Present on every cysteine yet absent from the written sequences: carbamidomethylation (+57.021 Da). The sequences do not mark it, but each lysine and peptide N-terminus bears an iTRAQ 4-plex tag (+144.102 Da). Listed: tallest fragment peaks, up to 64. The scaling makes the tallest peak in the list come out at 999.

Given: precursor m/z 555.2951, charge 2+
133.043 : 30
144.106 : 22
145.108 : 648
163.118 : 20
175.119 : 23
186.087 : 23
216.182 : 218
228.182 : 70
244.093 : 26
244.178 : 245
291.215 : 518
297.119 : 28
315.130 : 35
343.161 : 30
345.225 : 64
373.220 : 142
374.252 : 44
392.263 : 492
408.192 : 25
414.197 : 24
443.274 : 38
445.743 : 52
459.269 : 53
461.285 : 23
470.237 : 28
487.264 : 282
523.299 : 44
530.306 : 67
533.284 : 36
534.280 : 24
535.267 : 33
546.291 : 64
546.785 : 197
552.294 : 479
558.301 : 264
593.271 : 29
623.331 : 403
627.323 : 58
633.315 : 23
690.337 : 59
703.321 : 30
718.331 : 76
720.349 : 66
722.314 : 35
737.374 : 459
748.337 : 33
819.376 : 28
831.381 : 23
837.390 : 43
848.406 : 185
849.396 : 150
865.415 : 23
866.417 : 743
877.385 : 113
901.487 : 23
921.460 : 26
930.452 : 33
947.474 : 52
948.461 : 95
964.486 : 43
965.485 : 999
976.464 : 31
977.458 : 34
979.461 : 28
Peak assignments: 291.215: y1 | 392.263: y2 | 552.294: y3 | 623.331: y4 | 737.374: y5 | 866.417: y6 | 244.178: b1 | 373.220: b2 | 487.264: b3 | 558.301: b4 | 718.331: b5 | 819.376: b6 | 374.252: y2-H2O | 534.280: y3-H2O | 535.267: y3-NH3 | 720.349: y5-NH3 | 848.406: y6-H2O | 849.396: y6-NH3 | 470.237: b3-NH3 | 216.182: a1 | 345.225: a2 | 459.269: a3 | 530.306: a4 | 690.337: a5 | 546.291: prec-H2O++ | 546.785: prec-NH3++ | 186.087: internal NA | 244.093: internal EN | 297.119: internal ENA-H2O | 315.130: internal ENA | 133.043: immonium C(cam) | 145.108: tag ion
Candidate: VENACTK [almost certain, 99%]
Mods: only the fixed ones | Molecular formula: C40[13C]6H80N12[15N]2O15S | Intensity explained: 74% | Species: Mus musculus

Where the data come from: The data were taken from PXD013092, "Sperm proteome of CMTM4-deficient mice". The sample under study is from Mus musculus. Sample conditions: material: sperm; itraq mix: Cmtm4 knockout and wild type. Protein cleavage by trypsin. Data were collected on Q Exactive.